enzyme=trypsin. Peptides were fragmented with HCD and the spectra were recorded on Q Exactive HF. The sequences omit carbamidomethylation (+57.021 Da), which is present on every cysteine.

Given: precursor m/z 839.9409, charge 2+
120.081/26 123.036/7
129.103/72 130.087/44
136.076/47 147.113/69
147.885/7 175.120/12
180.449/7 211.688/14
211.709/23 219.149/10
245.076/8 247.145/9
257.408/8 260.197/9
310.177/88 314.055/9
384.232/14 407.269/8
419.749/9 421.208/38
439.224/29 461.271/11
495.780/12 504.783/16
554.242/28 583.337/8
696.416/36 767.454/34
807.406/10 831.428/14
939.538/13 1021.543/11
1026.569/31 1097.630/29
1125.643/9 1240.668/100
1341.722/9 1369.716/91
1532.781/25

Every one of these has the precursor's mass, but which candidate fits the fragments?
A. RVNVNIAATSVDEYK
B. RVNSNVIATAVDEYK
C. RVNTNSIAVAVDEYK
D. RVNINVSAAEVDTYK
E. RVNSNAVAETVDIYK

A, namely RVNVNIAATSVDEYK.

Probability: 99%
Peak annotations: {"147.11": "y1", "310.18": "y2", "439.22": "y3", "554.24": "y4", "421.21": "y7++", "583.34": "b5", "696.42": "b6", "767.45": "b7", "384.23": "b7++", "419.75": "b8++", "939.54": "b9", "1026.57": "b10", "1125.64": "b11", "1240.67": "b12", "1369.72": "b13", "1532.78": "b14", "129.10": "y1-H2O", "130.09": "y1-NH3", "461.27": "b9-H2O++", "504.78": "b10-H2O++", "1341.72": "a13", "831.43": "prec-NH3++", "245.08": "DE internal", "136.08": "imm. Y"}